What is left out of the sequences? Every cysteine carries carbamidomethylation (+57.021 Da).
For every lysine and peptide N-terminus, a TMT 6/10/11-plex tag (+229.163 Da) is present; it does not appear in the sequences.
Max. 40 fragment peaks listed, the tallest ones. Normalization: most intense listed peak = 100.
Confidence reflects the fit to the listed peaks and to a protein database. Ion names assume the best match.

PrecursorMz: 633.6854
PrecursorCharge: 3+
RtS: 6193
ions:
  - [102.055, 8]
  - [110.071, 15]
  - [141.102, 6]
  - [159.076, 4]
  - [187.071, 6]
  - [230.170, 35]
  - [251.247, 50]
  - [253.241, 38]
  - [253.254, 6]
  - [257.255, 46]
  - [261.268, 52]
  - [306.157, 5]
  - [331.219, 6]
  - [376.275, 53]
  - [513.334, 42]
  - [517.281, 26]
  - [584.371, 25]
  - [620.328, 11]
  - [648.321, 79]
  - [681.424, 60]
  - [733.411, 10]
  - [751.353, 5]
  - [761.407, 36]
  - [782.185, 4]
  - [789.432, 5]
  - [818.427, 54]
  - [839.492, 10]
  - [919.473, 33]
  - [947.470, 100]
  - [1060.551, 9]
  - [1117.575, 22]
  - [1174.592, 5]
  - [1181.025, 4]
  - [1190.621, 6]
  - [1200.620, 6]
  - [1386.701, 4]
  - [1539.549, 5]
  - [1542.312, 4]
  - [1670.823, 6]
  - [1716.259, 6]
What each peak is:
m/z 102.055: Imm-E
m/z 110.071: Imm-H
m/z 159.076: int. GT
m/z 187.071: int. GE
m/z 230.170: whole tag
m/z 306.157: int. PAH
m/z 331.219: b1
m/z 376.275: y1
m/z 513.334: y2
m/z 517.281: b3
m/z 584.371: y3
m/z 620.328: a4
m/z 648.321: b4
m/z 681.424: y4
m/z 733.411: a5
m/z 761.407: b5
m/z 818.427: b6
m/z 839.492: y6
m/z 919.473: a7
m/z 947.470: b7
m/z 1060.551: b8
m/z 1117.575: b9
m/z 1200.620: b10-H2O
m/z 1386.701: b12
Best candidate: TGEMIGELGTPAHK [0.99]
Modifications: only the fixed ones
Elemental formula: C77[13C]8H141N19[15N]2O25S
Monoisotopic mass: 1898.0337 Da
Precursor mass error: +0.3 ppm
Explained intensity: 73%
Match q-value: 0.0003
Protein's organism: Mytilus galloprovincialis
Order not fixed by the main ion series: G2-E3

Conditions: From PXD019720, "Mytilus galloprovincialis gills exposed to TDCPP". Species sampled: Mytilus galloprovincialis. Sample conditions: run type: fraction series; material: gills; mixed conditions: control, solvent control (acetone) and TDCPP 10 µg/L at 7 and 28 days; extract: high pH reversed-phase peptide fraction; fraction: fraction 4. The protease here was trypsin. MS/MS acquired on LTQ Orbitrap Elite.